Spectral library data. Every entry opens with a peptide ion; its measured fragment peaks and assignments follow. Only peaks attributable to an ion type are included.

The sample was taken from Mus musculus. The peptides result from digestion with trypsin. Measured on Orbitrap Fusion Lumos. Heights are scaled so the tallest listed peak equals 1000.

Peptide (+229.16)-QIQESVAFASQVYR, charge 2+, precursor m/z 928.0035
m/z 120.081 intensity 122 ion imm(F)
m/z 136.076 intensity 216 ion imm(Y)
m/z 158.093 intensity 90 ion y1-NH3
m/z 175.119 intensity 231 ion y1
m/z 230.171 intensity 1000 ion cleaved tag
m/z 321.156 intensity 67 ion y2-NH3
m/z 330.235 intensity 237 ion a1
m/z 338.183 intensity 78 ion y2
m/z 358.230 intensity 438 ion b1
m/z 471.313 intensity 145 ion b2
m/z 599.372 intensity 67 ion b3
m/z 728.414 intensity 102 ion b4
m/z 797.434 intensity 83 ion b5-H2O
m/z 815.446 intensity 115 ion b5
m/z 985.549 intensity 67 ion b7
ID confidence: 99%

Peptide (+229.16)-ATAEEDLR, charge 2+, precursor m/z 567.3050
m/z 157.109 intensity 17 ion y1-H2O
m/z 158.093 intensity 86 ion y1-NH3
m/z 175.119 intensity 372 ion y1
m/z 230.171 intensity 224 ion cleaved tag
m/z 271.177 intensity 92 ion y2-NH3
m/z 273.213 intensity 71 ion a1
m/z 288.204 intensity 1000 ion y2
m/z 301.208 intensity 111 ion b1
m/z 374.261 intensity 24 ion a2
m/z 402.256 intensity 83 ion b2
m/z 403.231 intensity 39 ion y3
m/z 445.298 intensity 30 ion a3
m/z 473.293 intensity 87 ion b3
m/z 532.273 intensity 30 ion y4
m/z 574.341 intensity 47 ion a4
m/z 602.336 intensity 151 ion b4
m/z 703.383 intensity 36 ion a5
m/z 731.378 intensity 95 ion b5
m/z 828.395 intensity 23 ion b6-H2O
m/z 833.401 intensity 32 ion y7
m/z 846.405 intensity 430 ion b6
ID confidence: 99%

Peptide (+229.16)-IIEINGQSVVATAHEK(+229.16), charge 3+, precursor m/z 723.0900
m/z 172.072 intensity 94 ion int NG
m/z 186.088 intensity 69 ion int GQ
m/z 230.171 intensity 749 ion cleaved tag
m/z 315.260 intensity 116 ion a1
m/z 321.693 intensity 314 ion y3²⁺
m/z 343.255 intensity 262 ion b1
m/z 376.277 intensity 620 ion y1
m/z 456.339 intensity 271 ion b2
m/z 487.309 intensity 70 ion y2-H2O
m/z 505.320 intensity 620 ion y2
m/z 533.810 intensity 213 ion y8-NH3²⁺
m/z 557.387 intensity 91 ion a3
m/z 585.382 intensity 1000 ion b3
m/z 642.379 intensity 490 ion y3
m/z 698.467 intensity 535 ion b4
m/z 713.416 intensity 246 ion y4
m/z 812.509 intensity 423 ion b5
m/z 814.464 intensity 227 ion y5
m/z 869.531 intensity 275 ion b6
m/z 885.501 intensity 344 ion y6
m/z 984.569 intensity 216 ion y7
m/z 997.590 intensity 193 ion b7
m/z 1066.611 intensity 319 ion b8-H2O
m/z 1084.622 intensity 242 ion b8
m/z 1183.691 intensity 83 ion b9
ID confidence: 99%

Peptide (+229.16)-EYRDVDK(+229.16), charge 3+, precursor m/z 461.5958
m/z 136.076 intensity 131 ion imm(Y)
m/z 230.171 intensity 1000 ion cleaved tag
m/z 331.219 intensity 95 ion a1
m/z 359.214 intensity 231 ion b1
m/z 376.277 intensity 463 ion y1
m/z 397.206 intensity 135 ion b4²⁺
m/z 491.304 intensity 246 ion y2
m/z 504.254 intensity 119 ion b6²⁺
m/z 512.786 intensity 109 ion y6²⁺
m/z 522.276 intensity 57 ion b2
m/z 590.372 intensity 72 ion y3
m/z 661.351 intensity 58 ion b3-NH3
m/z 705.398 intensity 51 ion y4
m/z 776.379 intensity 214 ion b4-NH3
ID confidence: 99%